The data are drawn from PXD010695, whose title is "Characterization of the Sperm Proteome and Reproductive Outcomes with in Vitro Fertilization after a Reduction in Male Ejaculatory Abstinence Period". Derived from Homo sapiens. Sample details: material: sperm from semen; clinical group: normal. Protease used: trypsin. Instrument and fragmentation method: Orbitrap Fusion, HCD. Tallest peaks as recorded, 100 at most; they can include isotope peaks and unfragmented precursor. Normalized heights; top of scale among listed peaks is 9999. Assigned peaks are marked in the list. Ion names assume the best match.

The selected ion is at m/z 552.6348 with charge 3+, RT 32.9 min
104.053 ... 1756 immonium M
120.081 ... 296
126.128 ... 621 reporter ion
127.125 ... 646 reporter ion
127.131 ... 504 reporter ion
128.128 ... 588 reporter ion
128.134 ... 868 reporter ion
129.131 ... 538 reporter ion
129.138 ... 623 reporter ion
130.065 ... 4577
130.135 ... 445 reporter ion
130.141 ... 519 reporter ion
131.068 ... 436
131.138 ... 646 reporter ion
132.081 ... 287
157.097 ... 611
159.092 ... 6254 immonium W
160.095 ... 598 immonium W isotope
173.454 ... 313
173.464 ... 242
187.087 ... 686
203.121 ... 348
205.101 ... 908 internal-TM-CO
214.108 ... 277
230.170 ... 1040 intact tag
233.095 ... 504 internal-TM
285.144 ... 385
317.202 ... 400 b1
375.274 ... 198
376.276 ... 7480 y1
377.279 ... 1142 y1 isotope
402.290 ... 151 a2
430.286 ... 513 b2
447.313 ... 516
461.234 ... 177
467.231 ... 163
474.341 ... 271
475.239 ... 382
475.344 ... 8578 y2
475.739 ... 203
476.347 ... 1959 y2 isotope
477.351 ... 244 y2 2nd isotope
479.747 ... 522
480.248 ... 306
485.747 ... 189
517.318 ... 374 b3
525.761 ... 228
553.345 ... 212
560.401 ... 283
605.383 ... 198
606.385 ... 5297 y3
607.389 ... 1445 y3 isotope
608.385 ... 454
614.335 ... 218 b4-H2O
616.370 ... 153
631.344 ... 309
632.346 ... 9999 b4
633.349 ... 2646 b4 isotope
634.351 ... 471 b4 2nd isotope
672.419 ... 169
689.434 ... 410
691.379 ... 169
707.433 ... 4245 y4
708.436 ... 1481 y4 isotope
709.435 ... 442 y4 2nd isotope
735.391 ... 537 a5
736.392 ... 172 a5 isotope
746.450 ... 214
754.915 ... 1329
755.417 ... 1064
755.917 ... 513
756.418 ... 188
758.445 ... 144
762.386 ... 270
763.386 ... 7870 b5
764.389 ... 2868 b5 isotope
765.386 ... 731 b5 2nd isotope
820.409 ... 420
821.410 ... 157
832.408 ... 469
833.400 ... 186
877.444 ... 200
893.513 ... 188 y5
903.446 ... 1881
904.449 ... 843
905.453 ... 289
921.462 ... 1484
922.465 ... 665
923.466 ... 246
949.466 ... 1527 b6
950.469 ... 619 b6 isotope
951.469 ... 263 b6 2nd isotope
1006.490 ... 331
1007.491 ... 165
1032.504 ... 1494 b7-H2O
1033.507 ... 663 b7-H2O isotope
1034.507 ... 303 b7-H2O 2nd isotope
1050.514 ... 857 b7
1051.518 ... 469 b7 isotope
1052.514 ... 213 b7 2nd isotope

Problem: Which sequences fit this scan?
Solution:
1. (+229.16)-SISDMWTMVK(+229.16), very strong

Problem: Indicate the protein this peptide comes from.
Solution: Nuclear pore complex protein Nup93 (NUP93, Q8N1F7), residues 219 to 228.

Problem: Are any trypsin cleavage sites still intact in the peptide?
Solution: The peptide contains none.

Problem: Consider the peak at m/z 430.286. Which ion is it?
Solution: It is b2 at m/z 430.286: the first 2 residues (SI), charge 1+.